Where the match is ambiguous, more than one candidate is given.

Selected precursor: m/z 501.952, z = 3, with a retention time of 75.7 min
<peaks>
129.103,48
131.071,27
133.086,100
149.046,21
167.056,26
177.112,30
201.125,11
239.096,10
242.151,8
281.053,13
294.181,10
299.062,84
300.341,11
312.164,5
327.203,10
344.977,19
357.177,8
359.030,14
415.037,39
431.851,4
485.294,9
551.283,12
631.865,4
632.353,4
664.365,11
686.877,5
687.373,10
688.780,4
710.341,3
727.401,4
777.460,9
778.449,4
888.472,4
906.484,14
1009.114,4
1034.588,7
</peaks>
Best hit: LQDIKELLEQFK
Reliability: confident, 99%
Alternatives: n/a
Cleavages seen: 8 of 11; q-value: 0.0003; Observed mass: 1502.834 Da
Fragment ions:
y1-H2O: 129.103
y7: 906.484
y4: 551.283
y5: 664.365
y2: 294.181
y11-NH3++: 687.373
y6: 777.460
b3: 357.177
b2: 242.151
y8: 1034.588
y11-H2O++: 686.877
y7-H2O: 888.472
b6: 727.401
y10++: 631.865

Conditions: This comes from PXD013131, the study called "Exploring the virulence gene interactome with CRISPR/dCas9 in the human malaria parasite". The sample is from Plasmodium falciparum 3D7. Experimental condition: strain: 3D7. The digestion used trypsin. The instrument was Q Exactive HF-X, and the fragmentation method was HCD.